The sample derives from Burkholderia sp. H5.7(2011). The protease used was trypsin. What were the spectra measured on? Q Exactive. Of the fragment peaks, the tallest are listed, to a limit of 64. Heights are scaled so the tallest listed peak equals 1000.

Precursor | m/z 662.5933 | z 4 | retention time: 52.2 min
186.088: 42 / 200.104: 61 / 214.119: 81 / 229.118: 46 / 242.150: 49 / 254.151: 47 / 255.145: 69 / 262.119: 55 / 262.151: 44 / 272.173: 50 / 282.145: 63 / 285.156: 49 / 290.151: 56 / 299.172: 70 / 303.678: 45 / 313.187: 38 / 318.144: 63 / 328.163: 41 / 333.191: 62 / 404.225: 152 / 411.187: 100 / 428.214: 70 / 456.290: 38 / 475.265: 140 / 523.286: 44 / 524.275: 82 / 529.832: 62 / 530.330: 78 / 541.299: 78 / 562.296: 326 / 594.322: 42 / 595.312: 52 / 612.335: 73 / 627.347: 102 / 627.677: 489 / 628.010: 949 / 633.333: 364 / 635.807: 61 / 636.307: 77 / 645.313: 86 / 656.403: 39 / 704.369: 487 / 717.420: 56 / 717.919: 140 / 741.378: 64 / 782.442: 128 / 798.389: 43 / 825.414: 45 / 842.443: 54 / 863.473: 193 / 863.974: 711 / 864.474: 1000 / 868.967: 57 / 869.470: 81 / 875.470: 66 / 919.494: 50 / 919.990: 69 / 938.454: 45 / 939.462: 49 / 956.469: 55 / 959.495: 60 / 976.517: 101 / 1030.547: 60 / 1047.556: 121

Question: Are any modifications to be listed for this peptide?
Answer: Yes. To be listed: carbamylation on K19.

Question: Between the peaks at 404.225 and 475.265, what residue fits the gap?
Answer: Peak-to-peak difference 71.040; matches alanine (A), residue mass 71.037.

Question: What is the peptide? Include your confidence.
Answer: QAVEIAETNFNAAAAVATK(carb)AASAAASR (prob. 90%)

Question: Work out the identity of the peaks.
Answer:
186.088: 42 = ? / 200.104: 61 = b2 / 214.119: 81 = internal AAA / 229.118: 46 = ? / 242.150: 49 = internal AAV / 254.151: 47 = ? / 255.145: 69 = ? / 262.119: 55 = ? / 262.151: 44 = y2 / 272.173: 50 = ? / 282.145: 63 = b3-NH3 / 285.156: 49 = internal AAAA / 290.151: 56 = ? / 299.172: 70 = b3 / 303.678: 45 = ? / 313.187: 38 = internal AAAV / 318.144: 63 = ? / 328.163: 41 = internal NAAA / 333.191: 62 = y3 / 404.225: 152 = y4 / 411.187: 100 = b4-NH3 / 428.214: 70 = b4 / 456.290: 38 = ? / 475.265: 140 = y5 / 523.286: 44 = b5-H2O / 524.275: 82 = ? / 529.832: 62 = ? / 530.330: 78 = ? / 541.299: 78 = b5 / 562.296: 326 = y6 / 594.322: 42 = b6-H2O / 595.312: 52 = b6-NH3 / 612.335: 73 = b6 / 627.347: 102 = ? / 627.677: 489 = ? / 628.010: 949 = ? / 633.333: 364 = y7 / 635.807: 61 = ? / 636.307: 77 = ? / 645.313: 86 = ? / 656.403: 39 = ? / 704.369: 487 = y8 / 717.420: 56 = ? / 717.919: 140 = ? / 741.378: 64 = b7 / 782.442: 128 = ? / 798.389: 43 = ? / 825.414: 45 = ? / 842.443: 54 = ? / 863.473: 193 = ? / 863.974: 711 = ? / 864.474: 1000 = ? / 868.967: 57 = ? / 869.470: 81 = ? / 875.470: 66 = y9 / 919.494: 50 = ? / 919.990: 69 = ? / 938.454: 45 = b9-H2O / 939.462: 49 = b9-H2O iso1 / 956.469: 55 = b9 / 959.495: 60 = y10-NH3 / 976.517: 101 = y10 / 1030.547: 60 = ? / 1047.556: 121 = y11

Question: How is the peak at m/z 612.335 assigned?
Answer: The ion b6 accounts for m/z 612.335: the first 6 residues (QAVEIA), charge 1+.

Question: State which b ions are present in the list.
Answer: b2, b3, b4, b5, b6, b7 and b9.